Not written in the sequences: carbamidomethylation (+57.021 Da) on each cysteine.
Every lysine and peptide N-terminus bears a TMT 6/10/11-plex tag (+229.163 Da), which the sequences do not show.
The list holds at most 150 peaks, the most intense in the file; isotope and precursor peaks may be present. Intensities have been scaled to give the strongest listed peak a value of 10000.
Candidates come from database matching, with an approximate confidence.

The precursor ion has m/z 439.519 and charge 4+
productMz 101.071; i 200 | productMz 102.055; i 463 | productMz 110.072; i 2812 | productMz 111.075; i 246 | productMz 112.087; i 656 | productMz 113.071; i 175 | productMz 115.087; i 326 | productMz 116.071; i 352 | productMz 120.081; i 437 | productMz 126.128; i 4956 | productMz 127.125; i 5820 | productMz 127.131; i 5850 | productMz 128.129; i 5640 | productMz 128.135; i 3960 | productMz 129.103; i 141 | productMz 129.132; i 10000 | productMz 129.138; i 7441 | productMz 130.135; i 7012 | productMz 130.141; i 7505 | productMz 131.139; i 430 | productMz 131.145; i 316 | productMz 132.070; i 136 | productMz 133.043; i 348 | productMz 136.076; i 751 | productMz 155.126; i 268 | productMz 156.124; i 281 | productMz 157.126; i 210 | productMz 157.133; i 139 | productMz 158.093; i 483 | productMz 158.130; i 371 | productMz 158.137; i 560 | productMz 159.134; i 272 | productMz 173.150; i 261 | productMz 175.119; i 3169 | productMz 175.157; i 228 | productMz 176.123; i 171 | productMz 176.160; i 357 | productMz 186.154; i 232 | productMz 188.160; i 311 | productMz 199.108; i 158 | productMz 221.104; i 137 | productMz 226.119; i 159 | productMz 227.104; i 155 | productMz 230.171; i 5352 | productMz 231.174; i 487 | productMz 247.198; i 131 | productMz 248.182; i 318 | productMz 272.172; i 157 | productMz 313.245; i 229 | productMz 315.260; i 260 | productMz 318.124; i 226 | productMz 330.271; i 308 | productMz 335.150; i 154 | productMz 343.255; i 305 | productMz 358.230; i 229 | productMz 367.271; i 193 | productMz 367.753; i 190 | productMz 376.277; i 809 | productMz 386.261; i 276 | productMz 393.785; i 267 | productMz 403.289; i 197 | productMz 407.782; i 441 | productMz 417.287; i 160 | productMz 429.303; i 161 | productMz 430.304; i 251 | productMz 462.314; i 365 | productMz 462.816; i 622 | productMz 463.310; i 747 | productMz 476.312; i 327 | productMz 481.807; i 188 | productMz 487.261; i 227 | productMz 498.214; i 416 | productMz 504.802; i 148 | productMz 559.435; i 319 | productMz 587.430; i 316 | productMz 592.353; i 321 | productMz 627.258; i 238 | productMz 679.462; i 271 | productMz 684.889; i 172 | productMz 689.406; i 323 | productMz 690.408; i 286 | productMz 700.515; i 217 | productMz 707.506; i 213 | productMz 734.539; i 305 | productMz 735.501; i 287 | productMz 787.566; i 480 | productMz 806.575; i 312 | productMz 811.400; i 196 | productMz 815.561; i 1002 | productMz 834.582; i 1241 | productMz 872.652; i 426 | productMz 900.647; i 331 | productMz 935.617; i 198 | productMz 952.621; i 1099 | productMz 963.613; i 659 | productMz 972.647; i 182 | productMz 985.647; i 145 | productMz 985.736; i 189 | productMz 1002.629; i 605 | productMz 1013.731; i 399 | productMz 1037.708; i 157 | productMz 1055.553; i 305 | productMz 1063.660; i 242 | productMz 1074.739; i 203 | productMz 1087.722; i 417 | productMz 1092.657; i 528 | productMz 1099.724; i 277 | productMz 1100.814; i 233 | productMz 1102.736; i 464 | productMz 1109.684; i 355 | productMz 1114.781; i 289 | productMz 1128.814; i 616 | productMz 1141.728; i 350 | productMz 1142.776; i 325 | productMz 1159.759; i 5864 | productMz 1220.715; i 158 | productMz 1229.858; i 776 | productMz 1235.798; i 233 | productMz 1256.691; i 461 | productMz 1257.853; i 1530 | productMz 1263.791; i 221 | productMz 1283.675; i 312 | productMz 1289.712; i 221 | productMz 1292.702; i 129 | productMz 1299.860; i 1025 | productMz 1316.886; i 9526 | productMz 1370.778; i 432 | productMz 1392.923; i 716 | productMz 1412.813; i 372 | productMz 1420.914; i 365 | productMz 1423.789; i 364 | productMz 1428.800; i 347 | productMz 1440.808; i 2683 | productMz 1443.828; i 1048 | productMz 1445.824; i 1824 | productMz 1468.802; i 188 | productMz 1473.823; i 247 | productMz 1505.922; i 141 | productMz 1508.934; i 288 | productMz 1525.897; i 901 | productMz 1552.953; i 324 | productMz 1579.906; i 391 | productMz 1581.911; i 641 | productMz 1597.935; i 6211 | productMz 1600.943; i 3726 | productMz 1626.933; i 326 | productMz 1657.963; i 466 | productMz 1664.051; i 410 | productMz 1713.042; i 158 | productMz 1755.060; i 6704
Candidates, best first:
1. IKAKEYCR: 90%
PTMs: only the fixed ones
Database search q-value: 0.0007
Protein: CD2-associated protein (CD2AP, Q9Y5K6)
Protein positions: 268-275
Stretches of unproven order: A3-K4
Identified fragments:
102.055 → imm. E
112.087 → imm. R-NH3
126.128 → tag reporter
127.125 → tag reporter
127.131 → tag reporter
128.129 → tag reporter
128.135 → tag reporter
129.132 → tag reporter
129.138 → tag reporter
130.135 → tag reporter
130.141 → tag reporter
131.139 → tag reporter
131.145 → tag reporter
133.043 → imm. C(cam)
136.076 → imm. Y
158.093 → y1-NH3
175.119 → y1
176.123 → y1 isotope
230.171 → cleaved tag
231.174 → cleaved tag isotope
315.260 → a1
318.124 → y2-NH3
335.150 → y2
343.255 → b1
498.214 → y3
627.258 → y4
700.515 → b2
1055.553 → y6
1100.814 → a4
1128.814 → b4
1229.858 → a5
1257.853 → b5
1392.923 → a6
1412.813 → y7
1420.914 → b6
1755.060 → p

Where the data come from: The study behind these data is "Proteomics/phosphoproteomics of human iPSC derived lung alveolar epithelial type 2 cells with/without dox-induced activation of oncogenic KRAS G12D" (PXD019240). Biological source: Homo sapiens. Experimental condition: strain: iPSC line with NKX2-1 GFP and SFTPC tdTomato reporters; material: iPSC-derived alveolar epithelial type 2 cells; genotype: doxycycline-inducible KRAS G12D in AAVS1; extract: whole proteome; tmt mix: doxycycline vs vehicle. Protein cleavage by trypsin. Spectra were acquired on Q Exactive HF-X. The peak lists were processed by MaxQuant, which moves fragments of known charge to their 1+ m/z.